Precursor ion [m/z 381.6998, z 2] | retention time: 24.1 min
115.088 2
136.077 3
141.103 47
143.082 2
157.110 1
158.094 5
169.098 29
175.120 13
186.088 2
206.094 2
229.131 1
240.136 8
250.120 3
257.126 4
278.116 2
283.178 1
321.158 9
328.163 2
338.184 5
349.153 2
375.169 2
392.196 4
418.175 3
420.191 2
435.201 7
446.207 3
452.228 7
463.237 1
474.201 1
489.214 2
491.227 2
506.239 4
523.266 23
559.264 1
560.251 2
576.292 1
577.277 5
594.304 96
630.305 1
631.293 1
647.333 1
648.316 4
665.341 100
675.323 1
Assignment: PAAANYR
Assignment confidence: confident, 99%
Other possibilities: none found
Modifications: none
Chemical formula: C33H51N11O10
Calculated monoisotopic mass: 761.3820 Da
Error: +3.9 ppm
Backbone bonds with an ion: 6 of 6
Protein match: TRAF-type zinc finger domain-containing protein 1 (TRAFD1, O14545)
Location: 553-559
Taxon: Homo sapiens
Neutral mass: 761.385 Da
Stretches of unproven order: none
Marked peaks:
| m/z | ion |
|---|---|
| 665.341 | y6 |
| 594.304 | y5 |
| 141.103 | a2 |
| 169.098 | b2 |
| 523.266 | y4 |
| 175.120 | y1 |
| 321.158 | y2-NH3 |
| 240.136 | b3 |
| 435.201 | y3-NH3 |
| 452.228 | y3 |
| 577.277 | y5-NH3 |
| 338.184 | y2 |
| 158.094 | y1-NH3 |
| 257.126 | AAN internal |
| 648.316 | y6-NH3 |
| 506.239 | y4-NH3 |
| 250.120 | NY-CO internal |
| 136.077 | Y immonium |
| 278.116 | NY internal |
| 420.191 | AANY internal |
| 143.082 | AA internal |
| 115.088 | AA-CO internal |
| 186.088 | AN internal |
| 328.163 | AAAN internal |
| 349.153 | ANY internal |
| 157.110 | y1-H2O |

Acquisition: Species sampled: Homo sapiens. Method used for fragmentation: HCD.